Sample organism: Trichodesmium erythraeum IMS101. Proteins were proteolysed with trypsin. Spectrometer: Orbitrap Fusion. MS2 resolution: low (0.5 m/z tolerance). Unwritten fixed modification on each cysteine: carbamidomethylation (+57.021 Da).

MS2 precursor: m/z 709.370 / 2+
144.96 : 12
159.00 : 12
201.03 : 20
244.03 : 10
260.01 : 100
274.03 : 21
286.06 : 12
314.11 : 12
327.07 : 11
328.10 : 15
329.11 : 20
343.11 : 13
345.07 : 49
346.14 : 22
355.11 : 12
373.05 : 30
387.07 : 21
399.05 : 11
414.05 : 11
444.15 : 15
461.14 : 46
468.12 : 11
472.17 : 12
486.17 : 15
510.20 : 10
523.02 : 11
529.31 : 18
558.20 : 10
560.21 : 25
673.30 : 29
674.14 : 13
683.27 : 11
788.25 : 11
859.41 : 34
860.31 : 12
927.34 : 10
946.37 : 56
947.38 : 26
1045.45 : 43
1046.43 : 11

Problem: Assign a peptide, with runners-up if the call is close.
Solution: SGDIVSWLVDQAK
Confidence: very high

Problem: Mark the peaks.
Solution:
ion	m/z
y3	346.14
y4	461.14
y5	560.21
y6	673.30
y7	859.41
y8	946.37
y9	1045.45
b2	144.96
b3	260.01
b4	373.05
b5	472.17
y2-NH3	201.03
y3-H2O	328.10
y3-NH3	329.11
b4-H2O	355.11
a4	345.07
a5 or y4-NH3	444.15
Imm-W	159.00
y6 13C	674.14
y7 13C	860.31
y8 13C	947.38
y9 13C	1046.43

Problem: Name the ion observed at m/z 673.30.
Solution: The ion y6 accounts for m/z 673.30: the last 6 residues (LVDQAK), charge 1+.